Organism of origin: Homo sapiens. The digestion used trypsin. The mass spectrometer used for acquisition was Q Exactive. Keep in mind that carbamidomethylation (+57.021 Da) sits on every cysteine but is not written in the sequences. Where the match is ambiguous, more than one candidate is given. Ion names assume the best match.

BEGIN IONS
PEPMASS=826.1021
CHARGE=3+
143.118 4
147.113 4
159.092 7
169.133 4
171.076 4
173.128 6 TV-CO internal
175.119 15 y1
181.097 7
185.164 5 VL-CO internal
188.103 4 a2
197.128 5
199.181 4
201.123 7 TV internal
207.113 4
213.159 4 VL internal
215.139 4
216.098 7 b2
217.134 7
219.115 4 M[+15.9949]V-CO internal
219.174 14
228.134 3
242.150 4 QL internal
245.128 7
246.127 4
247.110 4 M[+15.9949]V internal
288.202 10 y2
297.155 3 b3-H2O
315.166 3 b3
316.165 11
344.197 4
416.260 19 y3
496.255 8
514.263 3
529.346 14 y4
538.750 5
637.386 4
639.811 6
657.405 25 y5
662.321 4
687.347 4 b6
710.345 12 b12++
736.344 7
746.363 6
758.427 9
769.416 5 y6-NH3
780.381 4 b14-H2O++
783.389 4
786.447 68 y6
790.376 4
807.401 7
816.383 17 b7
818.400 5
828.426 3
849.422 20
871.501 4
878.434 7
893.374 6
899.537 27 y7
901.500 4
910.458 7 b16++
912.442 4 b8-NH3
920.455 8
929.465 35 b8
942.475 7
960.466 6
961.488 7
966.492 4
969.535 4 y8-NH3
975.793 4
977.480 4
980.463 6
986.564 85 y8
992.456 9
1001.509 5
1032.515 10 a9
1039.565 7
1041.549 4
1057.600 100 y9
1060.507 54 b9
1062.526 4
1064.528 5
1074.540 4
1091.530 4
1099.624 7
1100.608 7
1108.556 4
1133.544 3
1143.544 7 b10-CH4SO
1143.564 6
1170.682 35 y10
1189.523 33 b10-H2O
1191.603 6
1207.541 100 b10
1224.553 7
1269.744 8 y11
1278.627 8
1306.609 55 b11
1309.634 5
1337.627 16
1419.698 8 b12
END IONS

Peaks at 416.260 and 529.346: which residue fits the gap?
The separation is 113.086, consistent with leucine or isoleucine (L/I) at residue mass 113.084.

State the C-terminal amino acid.
It is arginine (R).

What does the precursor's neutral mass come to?
2475.284 Da, which is the difference m/z − 1.00728 multiplied by 3.

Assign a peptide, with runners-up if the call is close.
NTVSREELMM[+15.9949]VLASLEQLQIR (0.90); or NTVSREELM[+15.9949]MVLASLEQLQIR (0.10)
Same sequence; the site is what is uncertain.

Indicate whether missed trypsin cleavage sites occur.
The chain stayed uncut after R5, which makes 1.